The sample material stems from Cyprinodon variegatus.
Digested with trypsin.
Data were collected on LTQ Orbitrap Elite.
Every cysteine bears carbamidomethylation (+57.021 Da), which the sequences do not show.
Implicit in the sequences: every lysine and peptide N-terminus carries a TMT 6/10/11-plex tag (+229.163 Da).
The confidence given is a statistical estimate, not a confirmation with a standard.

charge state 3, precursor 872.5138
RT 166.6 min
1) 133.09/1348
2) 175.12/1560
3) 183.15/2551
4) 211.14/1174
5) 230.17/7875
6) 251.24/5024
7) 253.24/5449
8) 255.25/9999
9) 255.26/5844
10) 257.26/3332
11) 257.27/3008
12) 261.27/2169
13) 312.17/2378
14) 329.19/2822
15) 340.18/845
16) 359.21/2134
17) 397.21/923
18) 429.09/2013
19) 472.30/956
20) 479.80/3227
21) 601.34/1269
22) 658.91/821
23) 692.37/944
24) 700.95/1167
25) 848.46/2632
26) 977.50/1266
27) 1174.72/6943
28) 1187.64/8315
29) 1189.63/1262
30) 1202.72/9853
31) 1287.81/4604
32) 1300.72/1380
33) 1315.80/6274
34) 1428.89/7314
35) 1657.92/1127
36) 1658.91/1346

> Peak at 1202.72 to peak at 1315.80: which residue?
The step is 113.08; leucine or isoleucine (L/I) has residue mass 113.08 and matches it.

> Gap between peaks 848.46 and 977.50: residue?
Between the peaks lies a gap of 129.04, matching glutamate (E), for which the residue mass is 129.04.

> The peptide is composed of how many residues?
19 residues long.

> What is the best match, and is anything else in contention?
{"ELEKPFLLPIEGVYSIPGR": "firm, 99%"}

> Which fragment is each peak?
175.12 is y1 | 183.15 is int(LP-CO) | 211.14 is int(LP) | 230.17 is tag ion | 312.17 is y3-NH3 | 329.19 is y3 | 340.18 is int(PIE) | 359.21 is b1 | 397.21 is int(PIEG) | 472.30 is b2 | 479.80 is b4 2+ | 601.34 is b3 | 692.37 is y6 | 848.46 is y8 | 977.50 is y9 | 1174.72 is a6 | 1187.64 is y11 | 1202.72 is b6 | 1287.81 is a7 | 1300.72 is y12 | 1315.80 is b7 | 1428.89 is b8 | 1657.92 is y15 | 1658.91 is y15 isotope